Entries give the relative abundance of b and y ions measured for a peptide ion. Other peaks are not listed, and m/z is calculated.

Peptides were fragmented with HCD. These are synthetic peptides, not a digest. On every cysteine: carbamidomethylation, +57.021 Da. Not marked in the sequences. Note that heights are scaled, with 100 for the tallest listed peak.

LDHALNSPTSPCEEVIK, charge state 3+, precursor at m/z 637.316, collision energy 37
[
147.113/53% (y1)
229.118/8% (b2)
260.197/30% (y2)
332.674/2% (b6 2+)
359.265/16% (y3)
366.177/77% (b3)
376.190/6% (b7 2+)
389.194/3% (y6 2+)
424.717/5% (b8 2+)
437.214/95% (b4)
437.721/85% (y7 2+)
475.241/4% (b9 2+)
481.237/8% (y8 2+)
488.308/22% (y4)
550.298/55% (b5)
580.287/2% (y10 2+)
617.350/23% (y5)
664.341/39% (b6)
751.373/81% (b7)
777.381/44% (y6)
848.426/2% (b8)
874.434/100% (y7)
949.474/2% (b9)
961.466/34% (y8)
1036.506/2% (b10)
1062.514/13% (y9)
1159.566/4% (y10)
]

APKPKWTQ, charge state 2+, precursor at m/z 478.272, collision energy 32
[
147.076/30% (y1)
169.097/17% (b2)
248.124/13% (y2)
297.192/7% (b3)
394.227/7% (y6 2+)
434.203/8% (y3)
442.753/17% (y7 2+)
562.298/6% (y4)
659.351/100% (y5)
787.446/23% (y6)
809.467/13% (b7)
884.499/8% (y7)
]

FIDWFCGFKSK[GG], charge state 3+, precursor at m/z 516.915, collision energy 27
[
261.156/75% (y1)
312.179/3% (y4 2+)
340.690/2% (y5 2+)
348.188/23% (y2)
376.187/31% (b3)
420.705/17% (y6 2+)
476.283/27% (y3)
494.239/42% (y7 2+)
562.266/12% (b4)
587.279/18% (y8 2+)
623.351/52% (y4)
644.795/61% (b10 2+)
680.373/97% (y5)
701.335/12% (y10 2+)
709.334/16% (b5)
840.403/100% (y6)
926.387/3% (b7)
987.472/70% (y7)
]

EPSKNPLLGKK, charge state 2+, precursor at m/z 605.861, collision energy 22
[
147.113/19% (y1)
227.103/4% (b2)
332.229/17% (y3)
442.230/7% (b4)
445.313/4% (y4)
492.814/29% (y9 2+)
532.809/17% (b10 2+)
541.340/100% (y10 2+)
655.450/26% (y6)
769.493/25% (y7)
879.493/6% (b8)
897.588/5% (y8)
984.620/7% (y9)
1064.610/12% (b10)
]

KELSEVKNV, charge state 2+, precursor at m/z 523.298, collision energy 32
[
118.086/10% (y1)
232.129/87% (y2)
258.145/23% (b2)
360.224/56% (y3)
371.229/26% (b3)
458.261/10% (b4)
459.293/23% (y4)
464.759/59% (b8 2+)
587.304/41% (b5)
675.367/38% (y6)
686.372/100% (b6)
788.451/54% (y7)
814.467/100% (b7)
917.494/46% (y8)
]

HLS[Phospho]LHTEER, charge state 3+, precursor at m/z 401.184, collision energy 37
[
175.119/52% (y1)
251.150/56% (b2)
304.162/67% (y2)
334.649/2% (b5 2+)
336.159/20% (y5 2+)
418.149/2% (b3)
433.204/26% (y3)
534.252/100% (y4)
671.311/23% (y5)
784.395/2% (y6)
]

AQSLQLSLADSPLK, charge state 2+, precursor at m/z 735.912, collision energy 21
[
147.113/7% (y1)
200.103/94% (b2)
287.135/34% (b3)
357.250/21% (y3)
372.219/6% (y7 2+)
400.219/24% (b4)
444.282/33% (y4)
528.278/30% (b5)
536.306/5% (y10 2+)
559.309/23% (y5)
592.848/3% (y11 2+)
630.346/38% (y6)
636.364/16% (y12 2+)
641.362/38% (b6)
700.393/11% (y13 2+)
728.394/11% (b7)
743.430/26% (y7)
830.462/95% (y8)
841.478/10% (b8)
912.515/7% (b9)
943.546/69% (y9)
1027.542/14% (b10)
1071.604/69% (y10)
1114.574/7% (b11)
1184.688/24% (y11)
1271.721/100% (y12)
1324.711/4% (b13)
]

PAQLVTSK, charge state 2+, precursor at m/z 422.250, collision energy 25
[
147.113/31% (y1)
169.097/48% (b2)
234.145/16% (y2)
297.156/33% (b3)
335.193/29% (y3)
338.205/1% (y6 2+)
410.240/19% (b4)
434.261/20% (y4)
509.308/12% (b5)
547.345/37% (y5)
610.356/3% (b6)
675.404/82% (y6)
746.441/100% (y7)
]

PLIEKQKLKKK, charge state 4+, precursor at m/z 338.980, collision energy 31
[
147.113/58% (y1)
211.144/100% (b2)
258.697/9% (y4 2+)
275.208/41% (y2)
322.745/6% (y5 2+)
324.228/27% (b3)
381.592/15% (y9 3+)
386.774/10% (y6 2+)
402.936/7% (b10 3+)
403.303/25% (y3)
419.287/21% (y10 3+)
450.821/38% (y7 2+)
453.271/13% (b4)
515.343/76% (y8 2+)
571.885/51% (y9 2+)
644.482/23% (y5)
772.540/21% (y6)
900.635/8% (y7)
]

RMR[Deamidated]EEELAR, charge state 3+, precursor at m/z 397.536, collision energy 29
[
175.119/53% (y1)
180.124/6% (y3 2+)
246.156/88% (y2)
288.149/36% (b2)
359.240/100% (y3)
445.234/16% (b3)
488.283/84% (y4)
574.277/20% (b4)
617.325/30% (y5)
703.319/13% (b5)
746.368/10% (y6)
832.362/7% (b6)
]

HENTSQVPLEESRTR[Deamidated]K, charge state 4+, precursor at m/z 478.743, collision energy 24
[
267.109/6% (b2)
285.119/3% (b5 2+)
349.149/4% (b6 2+)
372.872/23% (y9 3+)
381.152/1% (b3)
398.683/2% (b7 2+)
405.895/2% (y10 3+)
453.736/3% (y7 2+)
482.199/7% (b4)
510.278/3% (y8 2+)
558.804/100% (y9 2+)
569.231/4% (b5)
608.338/12% (y10 2+)
648.379/1% (y5)
672.367/10% (y11 2+)
697.290/25% (b6)
796.358/4% (b7)
906.464/2% (y7)
1116.601/1% (y9)
]